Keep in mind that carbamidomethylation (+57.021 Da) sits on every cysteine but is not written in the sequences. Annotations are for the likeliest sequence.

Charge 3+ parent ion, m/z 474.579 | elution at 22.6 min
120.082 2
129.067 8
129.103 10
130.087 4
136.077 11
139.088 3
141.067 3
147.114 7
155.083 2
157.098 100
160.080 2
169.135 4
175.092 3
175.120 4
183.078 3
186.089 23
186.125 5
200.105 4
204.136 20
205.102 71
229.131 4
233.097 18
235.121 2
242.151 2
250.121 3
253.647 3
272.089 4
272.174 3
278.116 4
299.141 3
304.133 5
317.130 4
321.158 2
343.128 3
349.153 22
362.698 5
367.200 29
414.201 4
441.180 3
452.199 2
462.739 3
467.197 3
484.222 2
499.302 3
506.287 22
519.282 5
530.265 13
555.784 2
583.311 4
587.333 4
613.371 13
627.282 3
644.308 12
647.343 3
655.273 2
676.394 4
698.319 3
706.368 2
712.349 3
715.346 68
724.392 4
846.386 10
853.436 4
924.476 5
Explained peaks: 175.120 y1, 587.333 y6, 724.392 y7, 362.698 y7^2, 853.436 y8, 924.476 y9, 462.739 y9^2, 519.282 y10^2, 583.311 y12^2, 647.343 y14^2, 129.067 b2, 186.089 b3, 229.131 y2-NH3
Rank 1: GAGAGALAEHNAGVAR (prob. 0.90)
PTMs: none; Protein: GATOR2 complex protein WDR24 (LOC113502209, A0A7E5WFI7); Neutral mass: 1420.715 Da; Order taken from the database: G1-A2, G5-A6, N11-A15

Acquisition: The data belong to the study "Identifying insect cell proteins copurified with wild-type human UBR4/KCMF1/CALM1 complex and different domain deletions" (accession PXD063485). Biological source: Trichoplusia ni. Conditions of this sample: strain: High Five cells; material: purified recombinant human UBR4/KCMF1/CALM1 complex with copurified insect proteins; extract: HisTrap affinity and size-exclusion purification. Proteolytic enzyme: trypsin. Acquisition details: instrument Orbitrap Exploris 480, fragmentation HCD.